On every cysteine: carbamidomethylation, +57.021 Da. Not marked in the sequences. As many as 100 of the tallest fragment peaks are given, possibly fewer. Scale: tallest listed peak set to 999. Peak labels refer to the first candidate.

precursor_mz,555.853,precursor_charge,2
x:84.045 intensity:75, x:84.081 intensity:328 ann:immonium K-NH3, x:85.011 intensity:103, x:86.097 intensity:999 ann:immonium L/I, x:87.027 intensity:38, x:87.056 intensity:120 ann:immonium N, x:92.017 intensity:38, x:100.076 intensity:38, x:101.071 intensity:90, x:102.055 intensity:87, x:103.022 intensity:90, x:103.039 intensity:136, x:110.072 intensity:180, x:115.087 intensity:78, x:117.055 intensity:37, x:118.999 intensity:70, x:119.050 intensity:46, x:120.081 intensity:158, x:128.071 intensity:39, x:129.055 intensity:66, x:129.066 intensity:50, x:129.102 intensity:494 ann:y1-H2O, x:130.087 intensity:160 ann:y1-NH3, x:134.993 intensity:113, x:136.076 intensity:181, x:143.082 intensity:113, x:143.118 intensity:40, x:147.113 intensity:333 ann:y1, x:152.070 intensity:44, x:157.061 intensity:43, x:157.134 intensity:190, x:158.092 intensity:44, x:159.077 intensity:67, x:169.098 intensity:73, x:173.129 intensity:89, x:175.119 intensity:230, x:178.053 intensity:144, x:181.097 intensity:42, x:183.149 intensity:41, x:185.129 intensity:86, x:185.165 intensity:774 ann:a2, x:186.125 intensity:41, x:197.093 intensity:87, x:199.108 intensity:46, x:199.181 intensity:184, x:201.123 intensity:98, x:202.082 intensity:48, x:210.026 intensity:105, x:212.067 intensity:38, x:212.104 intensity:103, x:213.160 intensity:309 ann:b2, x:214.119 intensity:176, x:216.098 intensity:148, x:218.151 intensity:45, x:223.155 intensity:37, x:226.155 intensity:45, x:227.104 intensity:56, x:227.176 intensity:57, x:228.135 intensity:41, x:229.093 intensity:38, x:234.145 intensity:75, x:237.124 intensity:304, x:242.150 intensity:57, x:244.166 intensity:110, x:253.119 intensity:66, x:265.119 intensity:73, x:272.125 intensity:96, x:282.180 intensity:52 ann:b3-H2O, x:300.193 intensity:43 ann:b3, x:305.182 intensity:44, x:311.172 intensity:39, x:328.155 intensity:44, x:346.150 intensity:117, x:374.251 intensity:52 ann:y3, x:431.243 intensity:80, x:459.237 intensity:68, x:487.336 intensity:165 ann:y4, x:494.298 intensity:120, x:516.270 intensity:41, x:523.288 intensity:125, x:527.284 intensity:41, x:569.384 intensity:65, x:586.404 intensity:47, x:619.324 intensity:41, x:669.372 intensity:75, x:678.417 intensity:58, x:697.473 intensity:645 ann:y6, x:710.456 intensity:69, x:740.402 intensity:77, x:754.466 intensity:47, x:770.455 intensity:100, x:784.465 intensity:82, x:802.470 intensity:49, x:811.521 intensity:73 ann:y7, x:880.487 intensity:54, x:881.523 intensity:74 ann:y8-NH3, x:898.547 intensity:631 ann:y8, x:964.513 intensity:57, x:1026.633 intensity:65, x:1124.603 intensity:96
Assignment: VISNPLLARK
Assignment confidence: 99%
Alternatives: -
Modifications: none
Share of listed intensity explained: 43%
Bond coverage: 6 of 9
From protein: Small ribosomal subunit protein eS24A (RPS24A, P0CX31)
Protein positions: 12-21
Protein's organism: Saccharomyces cerevisiae
Residues whose order the peaks leave open: V1-I2, P5-L6, A8-R9

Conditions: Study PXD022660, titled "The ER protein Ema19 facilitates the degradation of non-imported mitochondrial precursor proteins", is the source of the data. The study covers Chlamydomonas reinhardtii and Saccharomyces cerevisiae. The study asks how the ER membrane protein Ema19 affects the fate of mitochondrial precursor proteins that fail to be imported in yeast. Conditions of this sample: material: cell lysate; medium: full medium with 2% glucose; extract: GFP-Trap co-immunoprecipitation, on-bead tryptic digest. Proteolysis was carried out with trypsin. The instrument was Q Exactive HF. Where isotope peaks gave a fragment's charge, it was converted to its singly charged m/z.